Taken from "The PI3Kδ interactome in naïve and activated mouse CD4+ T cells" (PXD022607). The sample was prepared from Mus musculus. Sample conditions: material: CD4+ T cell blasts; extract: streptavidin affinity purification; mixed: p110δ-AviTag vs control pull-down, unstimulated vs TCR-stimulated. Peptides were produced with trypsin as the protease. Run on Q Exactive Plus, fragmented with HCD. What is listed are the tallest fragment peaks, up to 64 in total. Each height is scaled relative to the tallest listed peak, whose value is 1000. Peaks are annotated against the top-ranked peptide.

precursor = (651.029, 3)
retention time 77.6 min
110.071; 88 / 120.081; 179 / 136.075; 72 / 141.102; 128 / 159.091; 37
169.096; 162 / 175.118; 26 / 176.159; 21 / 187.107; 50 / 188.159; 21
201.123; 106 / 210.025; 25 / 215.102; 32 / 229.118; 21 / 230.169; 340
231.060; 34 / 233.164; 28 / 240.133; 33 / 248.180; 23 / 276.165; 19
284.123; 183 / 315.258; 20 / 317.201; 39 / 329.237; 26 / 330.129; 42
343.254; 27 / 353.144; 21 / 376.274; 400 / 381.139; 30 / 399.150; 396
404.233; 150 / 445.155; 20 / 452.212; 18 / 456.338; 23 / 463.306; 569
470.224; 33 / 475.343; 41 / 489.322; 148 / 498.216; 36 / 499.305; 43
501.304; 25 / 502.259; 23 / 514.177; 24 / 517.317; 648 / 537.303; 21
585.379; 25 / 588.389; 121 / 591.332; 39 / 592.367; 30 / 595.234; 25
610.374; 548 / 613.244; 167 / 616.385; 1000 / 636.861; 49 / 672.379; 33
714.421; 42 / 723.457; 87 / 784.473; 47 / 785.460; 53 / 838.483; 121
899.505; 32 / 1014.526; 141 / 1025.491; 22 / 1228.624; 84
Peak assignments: imm F = 120.081; internal PA-CO = 141.102; internal PA = 169.096; internal DV-CO = 187.107; internal SL = 201.123; internal DV = 215.102; internal DI = 229.118; intact tag = 230.169; internal DD = 231.060; internal PAD = 284.123; b1 = 317.201; internal DDV = 330.129; y1 = 376.274; internal PADD = 399.150; b2 = 404.233; internal DDVD = 445.155; y2 = 463.306; a3 = 489.322; internal PADDV = 498.216; b3-H2O = 499.305; b3 = 517.317; a4 = 588.389; y3-H2O = 592.367; y3 = 610.374; internal PADDVD = 613.244; b4 = 616.385; y4 = 723.457; b6 = 784.473; y5 = 838.483; b7 = 899.505; b8 = 1014.526; b10 = 1228.624
Assignment: [TMT6plex]-SSLVPADDVDIFSK[TMT6plex]
Posterior probability: 99%
Modified residues: a TMT 6/10/11-plex tag on the N-terminus and a TMT 6/10/11-plex tag on K14
Elemental formula: C82[13C]8H145N17[15N]2O28
Bonds covered: 12 of 13
Order not shown by the fragments: P5-A6